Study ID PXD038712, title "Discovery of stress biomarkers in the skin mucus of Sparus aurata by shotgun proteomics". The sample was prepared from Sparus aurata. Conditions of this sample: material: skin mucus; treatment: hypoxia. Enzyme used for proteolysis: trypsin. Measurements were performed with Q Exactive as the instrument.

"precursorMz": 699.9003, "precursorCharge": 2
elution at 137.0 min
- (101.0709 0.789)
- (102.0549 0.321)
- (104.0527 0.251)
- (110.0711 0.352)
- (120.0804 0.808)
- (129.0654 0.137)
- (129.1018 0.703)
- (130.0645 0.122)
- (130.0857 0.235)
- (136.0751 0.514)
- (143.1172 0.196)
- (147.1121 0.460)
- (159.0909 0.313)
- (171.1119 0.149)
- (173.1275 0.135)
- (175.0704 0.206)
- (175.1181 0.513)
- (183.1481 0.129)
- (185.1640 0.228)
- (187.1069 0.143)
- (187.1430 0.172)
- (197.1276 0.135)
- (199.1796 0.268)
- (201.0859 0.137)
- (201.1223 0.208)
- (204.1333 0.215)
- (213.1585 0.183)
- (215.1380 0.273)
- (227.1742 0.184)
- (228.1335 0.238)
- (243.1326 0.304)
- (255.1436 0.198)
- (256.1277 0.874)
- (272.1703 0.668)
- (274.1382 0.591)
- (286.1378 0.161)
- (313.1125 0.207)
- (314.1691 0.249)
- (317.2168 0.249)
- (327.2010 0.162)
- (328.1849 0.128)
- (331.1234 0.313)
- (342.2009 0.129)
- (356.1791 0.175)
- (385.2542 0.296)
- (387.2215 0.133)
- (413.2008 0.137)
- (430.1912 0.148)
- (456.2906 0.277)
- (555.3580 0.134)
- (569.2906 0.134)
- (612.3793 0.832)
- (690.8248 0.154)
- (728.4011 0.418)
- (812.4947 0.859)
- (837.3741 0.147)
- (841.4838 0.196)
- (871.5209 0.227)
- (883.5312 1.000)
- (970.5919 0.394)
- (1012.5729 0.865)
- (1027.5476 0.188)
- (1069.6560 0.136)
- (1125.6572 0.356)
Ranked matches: {"SSVLEALSGVALPR": "secure"}
Modified residues: none
Formula: C61H107N17O20
Calculated monoisotopic mass: 1397.7878 Da
Error: -1.3 ppm
Intensity explained: 44%
Bond coverage: 11 of 13
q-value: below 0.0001
Observed mass: 1397.786 Da
Residues whose order the peaks leave open: L7-S8
Labelled peaks: 102.0549 [imm E] | 175.0704 [b2] | 175.1181 [y1] | 228.1335 [internal GVA] | 255.1436 [y2-NH3] | 256.1277 [b3-H2O] | 272.1703 [y2] | 274.1382 [b3] | 314.1691 [internal LEA] | 342.2009 [internal VLE] | 385.2542 [y3] | 387.2215 [b4] | 456.2906 [y4] | 555.3580 [y5] | 569.2906 [b6-H2O] | 612.3793 [y6] | 812.4947 [y8] | 883.5312 [y9] | 1012.5729 [y10] | 1125.6572 [y11]